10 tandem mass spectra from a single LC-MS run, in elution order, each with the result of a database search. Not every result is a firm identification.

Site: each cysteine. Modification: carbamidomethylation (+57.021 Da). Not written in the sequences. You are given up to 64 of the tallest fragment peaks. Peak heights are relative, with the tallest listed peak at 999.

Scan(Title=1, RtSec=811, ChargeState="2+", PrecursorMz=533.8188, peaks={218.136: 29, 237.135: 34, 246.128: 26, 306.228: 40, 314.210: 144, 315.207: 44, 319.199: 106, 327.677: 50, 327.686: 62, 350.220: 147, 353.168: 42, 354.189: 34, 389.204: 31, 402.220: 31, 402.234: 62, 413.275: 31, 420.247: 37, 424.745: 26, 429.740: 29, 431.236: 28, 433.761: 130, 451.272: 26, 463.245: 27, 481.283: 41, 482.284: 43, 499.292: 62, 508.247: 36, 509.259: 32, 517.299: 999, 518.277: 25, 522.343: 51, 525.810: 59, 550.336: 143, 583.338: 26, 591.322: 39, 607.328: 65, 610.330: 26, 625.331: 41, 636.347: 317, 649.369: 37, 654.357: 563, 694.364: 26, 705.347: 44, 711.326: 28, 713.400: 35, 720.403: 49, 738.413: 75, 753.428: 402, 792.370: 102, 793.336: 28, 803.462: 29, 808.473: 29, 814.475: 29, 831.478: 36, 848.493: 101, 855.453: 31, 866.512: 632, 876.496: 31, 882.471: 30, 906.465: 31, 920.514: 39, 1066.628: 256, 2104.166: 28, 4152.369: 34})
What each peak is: 517.30 (y5), 866.51 (y8), 654.36 (y6), 753.43 (y7), 636.35 (y6-H2O), 1066.63 (p), 350.22 (int(LVH)), 314.21 (b3), 550.34 (b5), 433.76 (y8++), 319.20 (y3), 402.23 (y4-H2O), 327.69 (y6++), 499.29 (y5-H2O), 522.34 (a5), 920.51 (b9), 420.25 (y4), 831.48 (b8-H2O), 237.14 (int(VH)), 413.28 (b4)
Call: SILVHPTTAK
Match confidence: 99%
Alternatives: none
Formula: C48H83N13O14
Precursor mass error: +4.5 ppm
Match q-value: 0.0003
Precursor neutral mass: 1065.623 Da

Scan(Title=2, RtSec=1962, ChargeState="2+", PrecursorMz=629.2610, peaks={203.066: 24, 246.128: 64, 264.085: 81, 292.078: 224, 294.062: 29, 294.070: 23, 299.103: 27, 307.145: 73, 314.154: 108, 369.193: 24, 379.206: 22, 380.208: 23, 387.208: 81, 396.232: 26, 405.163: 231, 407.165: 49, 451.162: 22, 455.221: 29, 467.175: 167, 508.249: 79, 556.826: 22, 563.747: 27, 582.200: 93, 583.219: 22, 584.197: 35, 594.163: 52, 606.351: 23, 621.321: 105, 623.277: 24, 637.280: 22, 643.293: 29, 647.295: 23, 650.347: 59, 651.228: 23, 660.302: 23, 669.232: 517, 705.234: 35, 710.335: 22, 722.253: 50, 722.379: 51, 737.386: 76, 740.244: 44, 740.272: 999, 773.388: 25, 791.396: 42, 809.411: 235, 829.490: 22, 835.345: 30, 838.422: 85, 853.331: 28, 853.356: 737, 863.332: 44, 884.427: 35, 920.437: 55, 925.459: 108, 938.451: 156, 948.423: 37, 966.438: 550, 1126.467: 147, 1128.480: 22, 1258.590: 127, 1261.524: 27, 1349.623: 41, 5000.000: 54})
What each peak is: 740.27 (y6), 853.36 (y7), 966.44 (y8), 669.23 (y5), 405.16 (b3), 292.08 (b2), 467.18 (y3), 1126.47 (y9), 582.20 (y4), 264.09 (a2), 387.21 (int(CLL)), 307.15 (y2), 722.25 (y6-H2O), 948.42 (y8-H2O), 835.35 (y7-H2O), 563.75 (y9++), 203.07 (int(SD)), 651.23 (y5-H2O)
Call: MCLLASDCCK
Match confidence: 99%
Alternatives: none
Formula: C48H84N14O17S4
Precursor mass error: +4.2 ppm
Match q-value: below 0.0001
Precursor neutral mass: 1256.507 Da

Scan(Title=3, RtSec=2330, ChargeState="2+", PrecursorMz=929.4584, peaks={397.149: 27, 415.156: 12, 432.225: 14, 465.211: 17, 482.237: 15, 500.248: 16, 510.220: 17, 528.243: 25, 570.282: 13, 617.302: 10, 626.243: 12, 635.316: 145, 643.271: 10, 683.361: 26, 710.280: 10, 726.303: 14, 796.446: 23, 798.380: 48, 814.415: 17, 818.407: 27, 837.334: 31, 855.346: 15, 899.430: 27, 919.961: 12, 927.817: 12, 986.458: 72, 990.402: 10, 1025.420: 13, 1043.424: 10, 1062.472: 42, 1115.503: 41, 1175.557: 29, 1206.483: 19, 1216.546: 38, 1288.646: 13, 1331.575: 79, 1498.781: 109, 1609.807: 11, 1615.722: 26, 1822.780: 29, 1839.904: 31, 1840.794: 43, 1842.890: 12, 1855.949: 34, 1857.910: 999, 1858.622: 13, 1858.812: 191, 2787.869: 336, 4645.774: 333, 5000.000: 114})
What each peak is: 1857.91 (p), 1498.78 (y12), 1062.47 (y8), 1175.56 (y9), 818.41 (y6), 683.36 (b6), 796.45 (b7), 814.42 (y13++), 432.23 (y3), 570.28 (b5), 1288.65 (y10), 1609.81 (y13-H2O)
Call: TEEPLILDEEKEQER
Match confidence: 90%
Alternatives: none
Formula: C78H128N20O32
Precursor mass error: +1.0 ppm
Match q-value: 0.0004
Precursor neutral mass: 1856.902 Da

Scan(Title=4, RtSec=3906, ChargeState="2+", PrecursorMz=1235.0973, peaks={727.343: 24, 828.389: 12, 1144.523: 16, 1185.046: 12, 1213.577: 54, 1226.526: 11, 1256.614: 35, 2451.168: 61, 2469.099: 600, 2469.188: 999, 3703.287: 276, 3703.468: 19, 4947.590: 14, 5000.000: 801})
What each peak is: 2469.19 (p), 1213.58 (y10), 1256.61 (b11), 727.34 (b6), 828.39 (b7)
Call: EHIEFATDSLLPEQEQEINAR
Match confidence: 60%
Alternatives: anything else - 40%
Precursor neutral mass: 2468.180 Da

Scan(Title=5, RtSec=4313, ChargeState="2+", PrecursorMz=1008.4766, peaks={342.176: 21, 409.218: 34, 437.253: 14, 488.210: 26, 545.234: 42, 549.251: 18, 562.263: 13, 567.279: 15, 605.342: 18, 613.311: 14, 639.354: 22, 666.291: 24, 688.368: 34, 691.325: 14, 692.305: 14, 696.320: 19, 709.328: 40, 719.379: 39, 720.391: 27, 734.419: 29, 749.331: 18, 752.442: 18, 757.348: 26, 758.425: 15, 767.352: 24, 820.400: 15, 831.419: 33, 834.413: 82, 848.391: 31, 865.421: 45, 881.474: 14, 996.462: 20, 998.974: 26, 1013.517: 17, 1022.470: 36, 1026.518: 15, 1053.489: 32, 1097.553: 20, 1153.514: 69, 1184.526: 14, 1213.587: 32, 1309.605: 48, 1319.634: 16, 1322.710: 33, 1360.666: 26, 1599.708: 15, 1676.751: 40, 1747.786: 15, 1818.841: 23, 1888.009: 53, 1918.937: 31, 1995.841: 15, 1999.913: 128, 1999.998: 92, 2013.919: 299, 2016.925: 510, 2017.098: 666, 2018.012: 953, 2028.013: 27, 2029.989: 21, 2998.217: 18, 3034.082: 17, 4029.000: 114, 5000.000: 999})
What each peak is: 545.23 (b6), 719.38 (y7), 409.22 (y3), 848.39 (b9), 488.21 (b5), 605.34 (y5), 749.33 (b8), 820.40 (a9), 692.31 (b7)
Call: [Gln->pyro-Glu]-QAAAYGFGVM[Oxidation]GMNGGPVYAR
Match confidence: 65%
Alternatives: [Gln->pyro-Glu]-QAAAYGFGVMGM[Oxidation]NGGPVYAR - 25%
Precursor neutral mass: 2014.939 Da
Apparently also in the isolation window: QFCIFNCTLPSNASIDK/2 at m/z 1007.97, with 549.25 (b4), 696.32 (b5), 831.42 (y8), 1184.53 (b9)

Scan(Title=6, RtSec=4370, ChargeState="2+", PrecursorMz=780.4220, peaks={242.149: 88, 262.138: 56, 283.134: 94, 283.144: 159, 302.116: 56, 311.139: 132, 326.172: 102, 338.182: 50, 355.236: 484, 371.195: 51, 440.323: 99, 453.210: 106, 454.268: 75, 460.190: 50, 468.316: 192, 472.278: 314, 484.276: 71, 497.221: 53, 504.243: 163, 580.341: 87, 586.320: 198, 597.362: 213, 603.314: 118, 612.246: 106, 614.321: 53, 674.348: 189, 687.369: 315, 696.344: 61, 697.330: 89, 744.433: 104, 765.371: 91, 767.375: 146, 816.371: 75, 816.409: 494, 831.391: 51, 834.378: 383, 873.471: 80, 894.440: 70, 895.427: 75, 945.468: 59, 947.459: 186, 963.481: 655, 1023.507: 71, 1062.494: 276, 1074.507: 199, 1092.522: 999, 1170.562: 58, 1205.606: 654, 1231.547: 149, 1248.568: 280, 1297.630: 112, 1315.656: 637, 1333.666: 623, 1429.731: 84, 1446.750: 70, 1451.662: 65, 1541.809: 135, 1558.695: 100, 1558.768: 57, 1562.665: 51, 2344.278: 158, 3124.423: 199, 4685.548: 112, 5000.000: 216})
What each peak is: 1092.52 (y9), 963.48 (y8), 1205.61 (y10), 1315.66 (y11-H2O), 1333.67 (y11), 816.41 (y7), 355.24 (b3), 687.37 (y6), 472.28 (y4), 597.36 (b5), 1074.51 (y9-H2O), 586.32 (y5), 468.32 (b4), 603.31 (y10++), 744.43 (b6), 326.17 (int(PLD)), 440.32 (a4), 242.15 (int(LQ)), 580.34 (b5-NH3), 1429.73 (y12-NH3), 873.47 (b7), 454.27 (y4-H2O), 484.28 (int(LQIE)), 1446.75 (y12), 945.47 (y8-H2O), 262.14 (y2), 371.20 (int(QIE))
Call: LLQIEFETNPLDK
Match confidence: 99%
Alternatives: none
Formula: C71H114N16O23
Precursor mass error: +3.3 ppm
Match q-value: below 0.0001
Precursor neutral mass: 1558.829 Da
Apparently also in the isolation window: YFWDLCAVGDANK/2 at m/z 779.86, with 311.14 (b2), 497.22 (b3), 504.24 (y5), 612.25 (b4), 674.35 (y7), 834.38 (y8), 947.46 (y9), 1062.49 (y10), 1248.57 (y11)

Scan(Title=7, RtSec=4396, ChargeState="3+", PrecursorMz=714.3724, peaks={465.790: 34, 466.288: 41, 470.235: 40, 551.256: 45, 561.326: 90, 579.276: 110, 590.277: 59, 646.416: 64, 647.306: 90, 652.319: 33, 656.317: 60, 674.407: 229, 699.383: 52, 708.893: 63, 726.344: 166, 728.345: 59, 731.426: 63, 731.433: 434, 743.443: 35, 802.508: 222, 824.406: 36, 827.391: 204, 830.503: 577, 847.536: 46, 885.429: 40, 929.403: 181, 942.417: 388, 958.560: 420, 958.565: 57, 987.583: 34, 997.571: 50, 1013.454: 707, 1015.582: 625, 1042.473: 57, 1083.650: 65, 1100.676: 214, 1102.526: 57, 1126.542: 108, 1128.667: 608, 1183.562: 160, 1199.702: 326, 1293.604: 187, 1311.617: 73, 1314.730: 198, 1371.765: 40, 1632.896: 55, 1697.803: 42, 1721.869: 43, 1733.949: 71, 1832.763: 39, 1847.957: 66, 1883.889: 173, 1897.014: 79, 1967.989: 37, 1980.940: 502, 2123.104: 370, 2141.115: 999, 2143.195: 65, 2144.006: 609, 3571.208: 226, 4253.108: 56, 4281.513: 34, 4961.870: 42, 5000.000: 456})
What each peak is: 2141.12 (p), 1013.45 (y8), 1015.58 (b10), 1128.67 (b11), 830.50 (b8), 731.43 (b7), 958.56 (b9), 942.42 (y7), 1199.70 (b12), 674.41 (b6), 802.51 (a8), 1100.68 (a11), 827.39 (y6), 1314.73 (b13), 1293.60 (y11-H2O), 726.34 (y5), 1183.56 (y10), 579.28 (y4), 1126.54 (y9), 561.33 (b5), 647.31 (y11-H2O++), 1311.62 (y11), 1847.96 (y17), 646.42 (a6), 656.32 (y11++), 699.38 (b14-H2O++), 997.57 (b10-H2O), 987.58 (a10)
Call: HRPIGIGVQGLADTFCLMR
Match confidence: 99%
Alternatives: none
Formula: C93H153N29O25S2
Precursor mass error: -3.7 ppm
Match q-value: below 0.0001
Precursor neutral mass: 2140.095 Da

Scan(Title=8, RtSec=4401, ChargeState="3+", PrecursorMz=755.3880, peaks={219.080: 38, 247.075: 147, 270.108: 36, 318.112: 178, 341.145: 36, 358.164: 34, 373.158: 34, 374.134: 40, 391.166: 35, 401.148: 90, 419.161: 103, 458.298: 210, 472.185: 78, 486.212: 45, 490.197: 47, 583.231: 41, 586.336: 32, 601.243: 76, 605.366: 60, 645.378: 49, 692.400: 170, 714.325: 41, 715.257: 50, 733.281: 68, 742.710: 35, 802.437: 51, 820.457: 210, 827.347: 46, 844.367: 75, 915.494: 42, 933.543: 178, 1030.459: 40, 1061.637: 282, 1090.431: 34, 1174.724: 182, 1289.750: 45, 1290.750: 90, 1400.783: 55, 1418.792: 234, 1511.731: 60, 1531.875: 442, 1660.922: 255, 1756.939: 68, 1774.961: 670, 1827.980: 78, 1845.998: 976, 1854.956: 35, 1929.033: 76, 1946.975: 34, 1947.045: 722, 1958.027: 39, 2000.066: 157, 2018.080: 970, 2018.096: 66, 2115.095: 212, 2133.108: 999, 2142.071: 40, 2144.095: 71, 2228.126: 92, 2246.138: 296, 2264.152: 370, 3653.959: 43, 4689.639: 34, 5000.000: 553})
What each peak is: 2133.11 (y19), 1846.00 (y16), 2018.08 (y18), 1947.05 (y17), 1774.96 (y15), 1531.88 (y13), 2264.15 (p), 1061.64 (y9), 1660.92 (y14), 1418.79 (y12), 2115.10 (y19-H2O), 820.46 (y7), 458.30 (y4), 1174.72 (y10), 318.11 (b3), 933.54 (y8), 692.40 (y6), 2000.07 (y18-H2O), 247.08 (b2), 419.16 (b4), 401.15 (b4-H2O), 1827.98 (y16-H2O), 472.19 (b5-H2O), 1929.03 (y17-H2O), 1756.94 (y15-H2O), 733.28 (b7), 605.37 (y5), 1400.78 (y12-H2O), 645.38 (y11++), 490.20 (b5), 1289.75 (y11), 219.08 (a2), 391.17 (a4), 1090.43 (b10), 358.16 (int(LED))
Call: MDATANELEDIKIQSFPTIK
Match confidence: 99%
Alternatives: none
Formula: C99H162N24O34S
Precursor mass error: +0.7 ppm
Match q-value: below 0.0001
Precursor neutral mass: 2263.142 Da

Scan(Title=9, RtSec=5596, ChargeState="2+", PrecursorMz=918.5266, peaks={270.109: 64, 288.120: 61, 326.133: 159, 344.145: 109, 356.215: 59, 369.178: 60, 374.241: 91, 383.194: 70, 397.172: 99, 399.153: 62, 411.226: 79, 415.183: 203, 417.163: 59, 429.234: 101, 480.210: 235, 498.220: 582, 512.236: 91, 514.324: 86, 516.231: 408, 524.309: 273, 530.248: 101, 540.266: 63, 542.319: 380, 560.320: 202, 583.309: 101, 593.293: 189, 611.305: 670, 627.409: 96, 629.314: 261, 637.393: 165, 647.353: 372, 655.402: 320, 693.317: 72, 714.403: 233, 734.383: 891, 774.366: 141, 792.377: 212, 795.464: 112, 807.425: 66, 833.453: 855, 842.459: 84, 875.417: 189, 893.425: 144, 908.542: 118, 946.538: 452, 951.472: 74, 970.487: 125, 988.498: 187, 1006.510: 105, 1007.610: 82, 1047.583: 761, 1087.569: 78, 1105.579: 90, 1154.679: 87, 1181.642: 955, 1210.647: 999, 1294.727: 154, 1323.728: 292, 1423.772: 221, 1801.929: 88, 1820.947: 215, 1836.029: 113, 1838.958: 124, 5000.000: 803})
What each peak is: 1181.64 (y10), 542.32 (b5), 655.40 (b6), 524.31 (b5-H2O), 714.40 (y6), 1423.77 (y12), 637.39 (b6-H2O), 1294.73 (y11), 1836.03 (p), 627.41 (a6), 514.32 (a5), 842.46 (y7)
Call: LSVLELPEIQPLLEDK
Match confidence: 90%
Alternatives: none
Formula: C84H142N18O27
Precursor mass error: +5.2 ppm
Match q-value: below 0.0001
Precursor neutral mass: 1835.039 Da
Apparently also in the isolation window: DMDCSAFVIGIYTLTK/2 at m/z 917.44, with 795.46 (y7), 908.54 (y8), 1007.61 (y9), 1154.68 (y10)

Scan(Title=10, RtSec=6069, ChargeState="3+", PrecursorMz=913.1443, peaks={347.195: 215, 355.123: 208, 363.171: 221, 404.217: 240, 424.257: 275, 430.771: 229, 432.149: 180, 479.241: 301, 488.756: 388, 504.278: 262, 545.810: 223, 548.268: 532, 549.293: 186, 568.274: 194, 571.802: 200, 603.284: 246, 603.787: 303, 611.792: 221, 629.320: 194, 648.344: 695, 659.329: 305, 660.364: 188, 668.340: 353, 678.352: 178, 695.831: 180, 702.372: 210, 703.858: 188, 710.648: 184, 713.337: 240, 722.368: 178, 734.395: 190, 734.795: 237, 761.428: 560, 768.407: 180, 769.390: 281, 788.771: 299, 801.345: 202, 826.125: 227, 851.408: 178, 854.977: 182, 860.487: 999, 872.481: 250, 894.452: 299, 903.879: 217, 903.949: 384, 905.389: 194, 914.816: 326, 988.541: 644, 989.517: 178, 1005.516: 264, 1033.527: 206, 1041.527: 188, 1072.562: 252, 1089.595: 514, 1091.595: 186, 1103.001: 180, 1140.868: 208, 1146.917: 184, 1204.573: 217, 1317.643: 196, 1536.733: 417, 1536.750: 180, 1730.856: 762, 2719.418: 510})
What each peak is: 860.49 (y8), 648.34 (y6), 988.54 (y9), 761.43 (y7), 1089.60 (y10), 668.34 (b12++), 659.33 (b12-H2O++), 603.79 (b11-NH3++ iso1), 504.28 (b4), 1072.56 (y10-NH3), 603.28 (b11-NH3++), 611.79 (b11++), 1204.57 (b11-H2O), 347.20 (y3), 1317.64 (b12-H2O), 568.27 (b10++), 703.86 (b13++)
Call: LFDKESNGLMSLAELTQVLVAMAEK
Match confidence: 90%
Alternatives: none
Formula: C120H201N29O39S2
Precursor mass error: +1.2 ppm
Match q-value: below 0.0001
Precursor neutral mass: 2736.411 Da

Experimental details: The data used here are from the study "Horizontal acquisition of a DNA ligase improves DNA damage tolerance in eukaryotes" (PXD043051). The sample material stems from Adineta vaga. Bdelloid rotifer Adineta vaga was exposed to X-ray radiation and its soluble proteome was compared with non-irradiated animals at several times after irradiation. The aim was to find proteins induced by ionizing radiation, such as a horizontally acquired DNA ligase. Experimental condition: material: whole animal soluble protein extract. Protease used: trypsin. Which instrument? timsTOF Pro.